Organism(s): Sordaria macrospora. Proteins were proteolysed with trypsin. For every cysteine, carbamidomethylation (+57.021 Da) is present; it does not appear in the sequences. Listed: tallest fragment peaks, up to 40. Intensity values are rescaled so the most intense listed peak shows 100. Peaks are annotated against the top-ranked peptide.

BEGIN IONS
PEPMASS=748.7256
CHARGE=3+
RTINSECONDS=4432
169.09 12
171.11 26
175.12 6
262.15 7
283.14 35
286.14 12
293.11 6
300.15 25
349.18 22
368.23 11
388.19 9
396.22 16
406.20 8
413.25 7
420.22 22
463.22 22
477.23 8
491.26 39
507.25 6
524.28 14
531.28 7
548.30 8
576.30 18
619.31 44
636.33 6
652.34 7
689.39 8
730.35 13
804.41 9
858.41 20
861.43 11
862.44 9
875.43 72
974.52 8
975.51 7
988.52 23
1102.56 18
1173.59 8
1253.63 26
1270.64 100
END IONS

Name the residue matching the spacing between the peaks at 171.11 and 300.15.
The spacing of 129.04 matches glutamate (E), whose residue mass is 129.04.

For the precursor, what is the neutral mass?
In daltons, 2243.155, from (m/z − 1.00728) × 3.

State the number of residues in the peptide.
21 residues.

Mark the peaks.
175.12: y1 +R
262.15: y2 +S
349.18: y3 +S
420.22: y4 +A
491.26: y5 +A
619.31: y6 +Q
875.43: y8 +QQ
988.52: y9 +L
1102.56: y10 +N
1173.59: y11 +A
1270.64: y12 +P
171.11: b2 +AV
300.15: b3 +E
463.22: b4 +Y
576.30: b5 +L
689.39: b6 +L
804.41: b7 +N(deam)
861.43: b8 +G
974.52: b9 +I
730.35: y7-NH3
858.41: y8-NH3
1253.63: y12-NH3
548.30: a5
283.14: int PAN
286.14: int LN(deam)G
293.11: int EY
388.19: int EYL-H2O
396.22: int IPAN
406.20: int EYL
524.28: int PANLQ
652.34: int PANLQQ

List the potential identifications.
AVEYLLN(deam)GIPANLQQQAASSR (confidence 99%)

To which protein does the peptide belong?
UV excision repair protein RAD23 (SMACR_02013, A0A8S8ZUM0), residues 182 to 202.

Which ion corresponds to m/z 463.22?
The m/z 463.22 peak is b4, meaning the first 4 residues (AVEY), charge 1+.